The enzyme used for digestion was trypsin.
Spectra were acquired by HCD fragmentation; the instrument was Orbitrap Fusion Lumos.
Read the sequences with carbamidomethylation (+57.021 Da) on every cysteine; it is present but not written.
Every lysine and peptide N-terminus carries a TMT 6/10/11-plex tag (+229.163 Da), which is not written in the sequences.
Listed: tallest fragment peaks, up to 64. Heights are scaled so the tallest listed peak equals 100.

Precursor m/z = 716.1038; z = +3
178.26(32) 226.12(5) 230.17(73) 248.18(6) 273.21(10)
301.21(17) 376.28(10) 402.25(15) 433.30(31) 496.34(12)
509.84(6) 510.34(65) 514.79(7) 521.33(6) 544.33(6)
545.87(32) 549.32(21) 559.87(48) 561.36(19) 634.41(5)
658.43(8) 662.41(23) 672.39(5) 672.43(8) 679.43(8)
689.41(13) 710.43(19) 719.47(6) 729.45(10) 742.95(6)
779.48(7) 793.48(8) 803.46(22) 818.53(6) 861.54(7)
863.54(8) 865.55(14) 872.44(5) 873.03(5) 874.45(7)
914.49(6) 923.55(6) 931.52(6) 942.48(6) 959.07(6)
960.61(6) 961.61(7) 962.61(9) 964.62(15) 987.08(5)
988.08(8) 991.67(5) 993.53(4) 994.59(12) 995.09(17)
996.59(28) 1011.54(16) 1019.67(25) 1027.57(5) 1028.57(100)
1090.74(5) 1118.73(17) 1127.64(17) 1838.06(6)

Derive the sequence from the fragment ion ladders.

At charge 3+, a precursor m/z of 716.1038 gives a neutral mass of 2145.290 Da.

y ladder, starting at 19.018 for water plus a proton, read from the C-terminus:
y1 376.28: +357.26 = K(+229.16)
y2 433.30: +57.02 = G
y3 561.36: +128.06 = Q
y4 689.41: +128.05 = Q
y5 803.46: +114.05 = N
y6 931.52: +128.06 = Q
y7 1028.57: +97.05 = P
y8 1127.64: +99.07 = V
From: last y ion; to: whole peptide (MH+); difference: 1018.66 = a gap that this step does not resolve

b fragments, read from the N-terminus, starting with one proton (1.007):
b1 301.21: +300.20 = A with the terminal +229.16
b2 402.25: +101.04 = T
b3 549.32: +147.07 = F
b4 662.41: +113.09 = L/I
b5 1019.67: +357.26 = K(+229.16)
b6 1118.73: +99.06 = V

Peptide: ATFIKVPQNQQGK | calculated mass: 2145.288 Da. The steps do not tell L from I, so the letters chosen there are not shown by the ladders.

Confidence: very high, 99%
Fragment annotation:
226.12: internal PQ
230.17: intact tag
273.21: a1
301.21: b1
376.28: y1
402.25: b2
433.30: y2
510.34: b5^2
514.79: y7^2
521.33: a3
544.33: y3-NH3
549.32: b3
559.87: b6^2
561.36: y3
634.41: a4
662.41: b4
672.39: y4-NH3
672.43: b8^2
689.41: y4
710.43: precursor-NH3^3
719.47: internal TFIK
729.45: b9^2
742.95: y9^2
793.48: b10^2
803.46: y5
873.03: y11^2
914.49: y6-NH3
923.55: y12^2
931.52: y6
991.67: a5
1011.54: y7-NH3
1019.67: b5
1028.57: y7
1090.74: a6
1118.73: b6
1127.64: y8